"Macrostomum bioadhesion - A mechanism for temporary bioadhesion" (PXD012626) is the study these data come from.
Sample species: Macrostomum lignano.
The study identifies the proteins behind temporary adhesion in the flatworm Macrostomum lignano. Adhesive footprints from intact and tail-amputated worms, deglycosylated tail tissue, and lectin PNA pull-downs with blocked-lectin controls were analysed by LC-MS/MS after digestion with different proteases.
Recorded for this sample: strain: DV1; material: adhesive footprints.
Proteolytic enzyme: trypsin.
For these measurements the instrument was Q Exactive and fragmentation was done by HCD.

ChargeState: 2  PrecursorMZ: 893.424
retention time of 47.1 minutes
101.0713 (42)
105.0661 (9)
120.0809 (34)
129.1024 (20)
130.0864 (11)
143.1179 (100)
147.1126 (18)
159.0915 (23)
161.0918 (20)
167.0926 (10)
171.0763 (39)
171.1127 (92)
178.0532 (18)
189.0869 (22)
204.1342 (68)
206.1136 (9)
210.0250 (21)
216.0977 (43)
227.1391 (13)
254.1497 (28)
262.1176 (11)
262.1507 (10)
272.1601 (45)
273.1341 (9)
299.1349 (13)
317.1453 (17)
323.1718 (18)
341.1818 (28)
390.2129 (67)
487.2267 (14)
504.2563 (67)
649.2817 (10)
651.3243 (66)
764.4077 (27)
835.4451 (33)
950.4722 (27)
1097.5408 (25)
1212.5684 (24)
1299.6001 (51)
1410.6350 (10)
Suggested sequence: GITSQSDFDALFNWGK
How sure: confident
Chemical formula: C81H116N20O26
Calculated monoisotopic mass: 1784.8370 Da
Matched intensity: 89%
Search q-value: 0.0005
Neutral mass: 1784.833 Da
Interpreted peaks: y(1) (147.1126), y(2) (204.1342), y(3) (390.2129), y(4) (504.2563), y(5) (651.3243), y(6) (764.4077), y(7) (835.4451), y(8) (950.4722), y(9) (1097.5408), y(10) (1212.5684), y(11) (1299.6001), b(2) (171.1127), b(3) (272.1601), y(1)-H2O (129.1024), y(1)-NH3 (130.0864), y(4)-NH3 (487.2267), y(12)-NH3 (1410.6350), b(3)-H2O (254.1497), b(4)-H2O (341.1818), a(2) (143.1179), internal TS-CO (161.0918), internal TS-H2O (171.0763), internal TS (189.0869), internal SQ (216.0977), internal FN (262.1176), internal TSQ-H2O (299.1349), internal TSQ (317.1453), imm. Q (101.0713), imm. F (120.0809), imm. W (159.0915)